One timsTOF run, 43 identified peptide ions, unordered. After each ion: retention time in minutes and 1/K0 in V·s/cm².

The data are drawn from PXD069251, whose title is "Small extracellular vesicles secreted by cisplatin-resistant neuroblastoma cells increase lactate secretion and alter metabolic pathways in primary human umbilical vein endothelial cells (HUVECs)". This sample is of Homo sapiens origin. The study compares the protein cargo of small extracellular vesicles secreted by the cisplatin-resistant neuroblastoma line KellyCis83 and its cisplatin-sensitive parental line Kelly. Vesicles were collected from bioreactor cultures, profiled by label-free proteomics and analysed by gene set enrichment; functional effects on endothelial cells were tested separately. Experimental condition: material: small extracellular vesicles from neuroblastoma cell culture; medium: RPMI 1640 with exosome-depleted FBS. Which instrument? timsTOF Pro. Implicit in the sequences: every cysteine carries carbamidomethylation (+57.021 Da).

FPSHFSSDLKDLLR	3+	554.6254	36.6	0.812
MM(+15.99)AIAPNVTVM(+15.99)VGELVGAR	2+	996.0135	45.5	1.170
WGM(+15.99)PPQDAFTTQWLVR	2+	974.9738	46.4	1.154
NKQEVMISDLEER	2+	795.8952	23.4	1.072
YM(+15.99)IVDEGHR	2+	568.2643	12.2	0.889
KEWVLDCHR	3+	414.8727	13.8	0.726
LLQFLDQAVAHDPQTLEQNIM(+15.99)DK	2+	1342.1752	44.1	1.386
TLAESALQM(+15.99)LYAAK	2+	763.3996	41.0	1.062
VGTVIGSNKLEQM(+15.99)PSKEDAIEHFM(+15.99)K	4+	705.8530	23.4	0.949
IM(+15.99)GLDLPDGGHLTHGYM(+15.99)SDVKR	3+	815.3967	26.1	0.962
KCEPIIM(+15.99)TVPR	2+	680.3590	18.2	0.976
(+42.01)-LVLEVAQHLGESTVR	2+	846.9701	42.4	1.148
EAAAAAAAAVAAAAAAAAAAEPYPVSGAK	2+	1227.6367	53.2	1.325
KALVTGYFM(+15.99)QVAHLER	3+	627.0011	31.9	0.912
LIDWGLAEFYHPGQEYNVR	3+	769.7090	46.0	0.919
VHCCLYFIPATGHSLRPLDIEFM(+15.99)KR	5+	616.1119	37.3	0.900
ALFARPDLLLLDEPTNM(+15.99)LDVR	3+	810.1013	49.6	0.945
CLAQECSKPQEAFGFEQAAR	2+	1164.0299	26.7	1.234
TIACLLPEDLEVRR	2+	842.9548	36.7	1.120
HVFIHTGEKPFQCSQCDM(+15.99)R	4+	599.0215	15.4	0.891
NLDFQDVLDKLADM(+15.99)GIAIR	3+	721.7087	56.9	0.948
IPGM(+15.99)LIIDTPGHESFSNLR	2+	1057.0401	36.8	1.229
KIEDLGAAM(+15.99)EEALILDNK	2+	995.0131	36.0	1.160
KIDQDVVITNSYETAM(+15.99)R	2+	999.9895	24.0	1.149
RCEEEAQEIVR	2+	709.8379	12.3	1.006
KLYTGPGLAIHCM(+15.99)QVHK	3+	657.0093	17.5	0.899
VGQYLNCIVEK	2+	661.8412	27.6	0.948
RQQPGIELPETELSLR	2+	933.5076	35.3	1.125
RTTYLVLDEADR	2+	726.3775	24.5	1.019
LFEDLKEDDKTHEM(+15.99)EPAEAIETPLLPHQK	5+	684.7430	33.0	0.962
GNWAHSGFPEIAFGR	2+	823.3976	37.0	1.073
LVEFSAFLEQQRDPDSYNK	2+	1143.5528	39.0	1.290
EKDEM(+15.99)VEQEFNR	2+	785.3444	14.1	1.005
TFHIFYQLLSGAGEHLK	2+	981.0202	43.4	1.240
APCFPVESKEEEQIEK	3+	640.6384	23.7	0.888
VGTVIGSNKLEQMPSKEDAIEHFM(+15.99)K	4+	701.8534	27.7	0.951
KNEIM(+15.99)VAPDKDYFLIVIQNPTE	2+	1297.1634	46.4	1.319
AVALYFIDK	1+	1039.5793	36.7	1.140
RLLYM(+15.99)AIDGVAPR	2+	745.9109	29.2	1.060
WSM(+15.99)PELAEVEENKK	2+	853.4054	24.5	1.090
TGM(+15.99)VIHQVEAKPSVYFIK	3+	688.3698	27.1	0.973
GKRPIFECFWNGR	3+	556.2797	29.6	0.837
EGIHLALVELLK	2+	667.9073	46.7	0.977